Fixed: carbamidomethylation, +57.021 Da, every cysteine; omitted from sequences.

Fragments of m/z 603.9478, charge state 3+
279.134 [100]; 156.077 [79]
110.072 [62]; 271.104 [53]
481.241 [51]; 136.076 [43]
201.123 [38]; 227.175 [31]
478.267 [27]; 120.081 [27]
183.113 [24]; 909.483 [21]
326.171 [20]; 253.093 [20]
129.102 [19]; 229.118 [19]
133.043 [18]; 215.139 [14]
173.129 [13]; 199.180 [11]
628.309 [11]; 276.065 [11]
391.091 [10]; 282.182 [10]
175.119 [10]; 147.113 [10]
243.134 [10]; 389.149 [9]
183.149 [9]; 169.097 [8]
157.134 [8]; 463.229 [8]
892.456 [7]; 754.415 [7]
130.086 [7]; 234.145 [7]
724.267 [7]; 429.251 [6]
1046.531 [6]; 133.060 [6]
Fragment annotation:
- 156.077: y1 +H
- 271.104: y2 +D
- 481.241: y4 +PI
- 628.309: y5 +F
- 909.483: y8 +PAL
- 229.118: b2 +LD
- 389.149: b3 +C
- 253.093: y2-H2O
- 463.229: y4-H2O
- 201.123: a2
- 169.097: internal PA
- 276.065: internal DC
- 282.182: internal PAL
- 326.171: internal PID
- 391.091: internal DCD
- 429.251: internal PALF
- 110.072: imm. H
- 120.081: imm. F
- 133.043: imm. C(cam)
Top candidate: LDCDLM[Oxidation]HPALFPIDH
Confidence: confident
Runners-up: none found
Chemical formula: C80H120N20O24S2
Calculated monoisotopic mass: 1808.8226 Da
Bond coverage: 7 of 14
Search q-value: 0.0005

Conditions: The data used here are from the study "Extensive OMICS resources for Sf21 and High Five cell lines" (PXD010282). Species listed for the study: Spodoptera frugiperda and Trichoplusia ni. Conditions of this sample: strain: Sf21; material: cells; extract: tryptic peptides, high pH reversed-phase prefractionated; method: MaxQuant Andromeda peak list, HCD FTMS. Digestion: trypsin. The peak lists were processed by MaxQuant, which moves fragments of known charge to their 1+ m/z.